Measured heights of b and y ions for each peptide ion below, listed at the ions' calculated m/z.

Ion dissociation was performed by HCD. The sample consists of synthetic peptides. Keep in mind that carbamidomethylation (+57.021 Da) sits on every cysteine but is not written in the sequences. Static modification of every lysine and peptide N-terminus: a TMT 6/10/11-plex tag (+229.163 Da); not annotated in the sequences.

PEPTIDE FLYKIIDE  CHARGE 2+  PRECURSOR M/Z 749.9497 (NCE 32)
263.087	10	y2
377.239	440	b1
490.323	350	b2
505.826	480	b4^2+
562.368	619	b5^2+
618.910	390	b6^2+
653.386	160	b3
676.423	999	b7^2+
846.513	160	y5
1009.577	240	y6
1122.661	230	y7

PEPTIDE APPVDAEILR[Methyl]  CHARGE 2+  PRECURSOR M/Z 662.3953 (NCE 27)
189.135	160	y1
301.207	999	b1
398.260	40	b2
415.303	70	y3
463.769	40	y8^2+
512.295	649	y9^2+
594.381	30	b4
615.382	360	y5
709.408	280	b5
730.409	30	y6
909.488	120	b7
926.531	40	y8
1022.572	50	b8
1023.583	619	y9
1135.656	70	b9

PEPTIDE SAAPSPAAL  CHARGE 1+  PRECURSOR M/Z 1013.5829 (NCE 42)
132.102	20	y1
203.139	40	y2
274.176	20	y3
317.202	629	b1
371.229	100	y4
388.239	999	b2
458.261	20	y5
459.276	569	b3
556.329	50	b4
643.361	60	b5
811.451	10	b7

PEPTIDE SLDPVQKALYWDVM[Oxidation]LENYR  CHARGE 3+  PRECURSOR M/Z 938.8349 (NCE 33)
175.119	70	y1
317.202	80	b1
338.182	20	y2
430.286	70	b2
452.225	100	y3
545.313	999	b3
581.268	30	y4
613.879	180	b7^2+
649.398	260	b8^2+
694.352	40	y5
705.940	330	b9^2+
741.434	40	b5
787.471	250	b10^2+
841.387	20	y6
869.493	30	b6
880.511	70	b11^2+
938.024	320	b12^2+
940.456	90	y7
987.559	60	b13^2+
1037.535	10	y14^2+
1055.483	30	y8
1061.076	20	b14^2+
1135.596	180	y16^2+
1182.140	10	b16^2+
1241.562	30	y9
1320.693	10	b18^2+
1404.625	20	y10

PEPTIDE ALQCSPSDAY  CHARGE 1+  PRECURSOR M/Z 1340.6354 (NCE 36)
182.081	30	y1
253.118	10	y2
301.207	999	b1
414.291	859	b2
542.350	969	b3
552.230	120	y5
639.262	20	y6
702.381	629	b4
789.413	360	b5
973.497	60	b7
1088.524	400	b8
1159.562	40	b9

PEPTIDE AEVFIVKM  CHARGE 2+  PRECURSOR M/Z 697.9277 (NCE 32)
301.207	480	b1
430.250	729	b2
507.316	509	y2
529.318	699	b3
606.385	509	y3
623.402	999	b7^2+
676.387	699	b4
719.469	430	y4
789.471	759	b5
866.537	809	y5
888.539	500	b6
965.606	549	y6
1094.648	410	y7

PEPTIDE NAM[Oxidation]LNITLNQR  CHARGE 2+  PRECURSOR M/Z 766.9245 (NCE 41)
175.119	629	y1
303.178	150	y2
344.213	999	b1
415.250	609	b2
417.220	130	y3
530.305	220	y4
562.286	200	b3
631.352	170	y5
675.370	80	b4
744.436	130	y6
789.413	160	b5
858.479	240	y7
971.563	270	y8
1003.544	20	b7

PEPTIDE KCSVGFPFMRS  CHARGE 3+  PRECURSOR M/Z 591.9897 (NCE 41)
106.050	30	y1
262.151	80	y2
294.218	100	b1^2+
319.160	20	y5^2+
374.233	120	b2^2+
393.191	70	y3
417.749	250	b3^2+
467.283	170	b4^2+
495.794	999	b5^2+
540.260	70	y4
569.328	739	b6^2+
587.428	70	b1
617.855	70	b7^2+
637.313	230	y5
691.389	80	b8^2+
747.459	20	b2
756.909	40	b9^2+
784.381	40	y6
834.491	50	b3
841.403	170	y7
933.559	20	b4
940.471	70	y8
990.581	60	b5
1027.503	50	y9
1137.649	40	b6
1187.534	80	y10

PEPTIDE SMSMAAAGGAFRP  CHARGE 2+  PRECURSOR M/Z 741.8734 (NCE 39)
116.071	260	y1
272.172	130	y2
317.202	969	b1
419.240	70	y3
448.243	430	b2
490.277	70	y4
535.275	579	b3
547.299	60	y5
604.320	220	y6
666.315	689	b4
675.357	270	y7
684.342	350	b12^2+
737.352	899	b5
746.394	320	y8
808.389	999	b6
817.432	430	y9
879.427	470	b7
936.448	230	b8
948.472	240	y10
993.469	659	b9
1035.504	559	y11
1064.507	529	b10
1166.545	549	y12
1211.575	180	b11